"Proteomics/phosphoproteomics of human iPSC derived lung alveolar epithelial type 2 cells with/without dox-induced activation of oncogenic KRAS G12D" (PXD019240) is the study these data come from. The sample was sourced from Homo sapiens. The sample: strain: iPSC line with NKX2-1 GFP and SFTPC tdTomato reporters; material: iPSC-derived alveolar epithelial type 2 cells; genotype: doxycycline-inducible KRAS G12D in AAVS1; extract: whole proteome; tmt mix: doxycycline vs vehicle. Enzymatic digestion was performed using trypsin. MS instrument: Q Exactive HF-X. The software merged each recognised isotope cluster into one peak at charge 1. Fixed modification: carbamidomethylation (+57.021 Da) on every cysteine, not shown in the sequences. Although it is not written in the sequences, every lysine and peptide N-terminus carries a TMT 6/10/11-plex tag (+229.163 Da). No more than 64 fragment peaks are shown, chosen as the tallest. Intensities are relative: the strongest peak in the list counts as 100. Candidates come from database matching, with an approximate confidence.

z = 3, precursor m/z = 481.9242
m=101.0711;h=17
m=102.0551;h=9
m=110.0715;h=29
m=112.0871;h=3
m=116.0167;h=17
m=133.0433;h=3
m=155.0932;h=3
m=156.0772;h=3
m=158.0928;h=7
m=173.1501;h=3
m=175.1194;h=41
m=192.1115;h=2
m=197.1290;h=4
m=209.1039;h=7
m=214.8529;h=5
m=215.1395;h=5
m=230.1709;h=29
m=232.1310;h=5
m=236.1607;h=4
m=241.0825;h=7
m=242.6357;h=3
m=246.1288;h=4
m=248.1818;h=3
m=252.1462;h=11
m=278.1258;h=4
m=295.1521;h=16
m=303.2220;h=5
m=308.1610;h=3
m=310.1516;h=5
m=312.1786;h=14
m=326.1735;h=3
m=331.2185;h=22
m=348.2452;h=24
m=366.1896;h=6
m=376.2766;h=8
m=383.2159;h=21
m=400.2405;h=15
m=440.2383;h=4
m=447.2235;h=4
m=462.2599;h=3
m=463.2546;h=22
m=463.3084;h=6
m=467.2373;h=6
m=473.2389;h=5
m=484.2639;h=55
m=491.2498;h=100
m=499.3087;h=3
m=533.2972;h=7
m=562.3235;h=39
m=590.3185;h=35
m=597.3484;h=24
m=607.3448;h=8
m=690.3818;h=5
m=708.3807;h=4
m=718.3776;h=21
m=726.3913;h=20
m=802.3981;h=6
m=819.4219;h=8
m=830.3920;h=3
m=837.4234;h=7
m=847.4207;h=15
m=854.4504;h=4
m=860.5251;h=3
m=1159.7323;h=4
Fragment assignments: 101.0711 Q immonium, 102.0551 E immonium, 110.0715 H immonium, 112.0871 R-NH3 immonium, 133.0433 C(cam) immonium, 158.0928 y1-NH3, 175.1194 y1, 192.1115 y3(2+), 197.1290 int(IT-H2O), 209.1039 int(AH), 215.1395 int(IT), 230.1709 tag ion, 242.6357 y4(2+), 295.1521 y2-NH3, 303.2220 a1, 310.1516 int(TAH), 312.1786 y2, 331.2185 b1, 366.1896 y3-NH3, 383.2159 y3, 463.2546 a2, 467.2373 y4-NH3, 473.2389 b2-H2O, 484.2639 y4, 491.2498 b2, 562.3235 a3, 590.3185 b3, 597.3484 y5, 690.3818 a4, 708.3807 y6-H2O, 718.3776 b4, 726.3913 y6, 819.4219 a5, 830.3920 b5-NH3, 837.4234 y7-NH3, 847.4207 b5, 854.4504 y7
Shortlist:
* TCVQEITAHR, probability 99%
Chemical formula: C57[13C]4H103N18[15N]O19S; Calculated monoisotopic mass: 1442.7503 Da; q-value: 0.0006; Observed mass: 1442.751 Da; Order not fixed by the main ion series: none